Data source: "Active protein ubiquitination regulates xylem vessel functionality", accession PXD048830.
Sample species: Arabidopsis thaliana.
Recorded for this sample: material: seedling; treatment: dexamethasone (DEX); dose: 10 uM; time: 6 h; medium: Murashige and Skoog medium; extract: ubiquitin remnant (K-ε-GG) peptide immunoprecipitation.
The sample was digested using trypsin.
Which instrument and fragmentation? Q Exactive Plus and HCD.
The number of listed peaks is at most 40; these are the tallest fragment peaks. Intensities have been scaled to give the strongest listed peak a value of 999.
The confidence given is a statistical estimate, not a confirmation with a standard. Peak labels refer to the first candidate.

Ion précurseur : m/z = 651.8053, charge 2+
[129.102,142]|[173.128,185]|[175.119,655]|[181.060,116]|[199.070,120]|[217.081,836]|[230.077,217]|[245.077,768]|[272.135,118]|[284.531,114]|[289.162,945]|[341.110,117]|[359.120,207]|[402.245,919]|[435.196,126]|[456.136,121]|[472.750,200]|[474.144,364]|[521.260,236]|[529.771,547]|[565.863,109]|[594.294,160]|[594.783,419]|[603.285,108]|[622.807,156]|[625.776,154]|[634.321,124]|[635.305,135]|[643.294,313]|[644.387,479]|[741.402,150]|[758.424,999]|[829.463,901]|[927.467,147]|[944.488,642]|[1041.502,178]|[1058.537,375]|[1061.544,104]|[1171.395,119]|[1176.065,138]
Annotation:
y5	758.424
y2	289.162
y3	402.245
y6	829.463
a2	217.081
b2	245.077
y1	175.119
y7	944.488
y8++	529.771
y4	644.387
y8	1058.537
b4	474.144
parent-NH3++	643.294
y8-NH3++	521.260
int. ND	230.077
b3	359.120
y7++	472.750
y8-NH3	1041.502
y9++	594.294
y5-NH3	741.402
y7-NH3	927.467
b4-H2O	456.136
y2-NH3	272.135
b3-H2O	341.110
Sequences that fit:
* DENDANK[GG]LNR (very high)
PTMs: a diglycine remnant of ubiquitin on K7 | Molecular formula: C50H83N19O22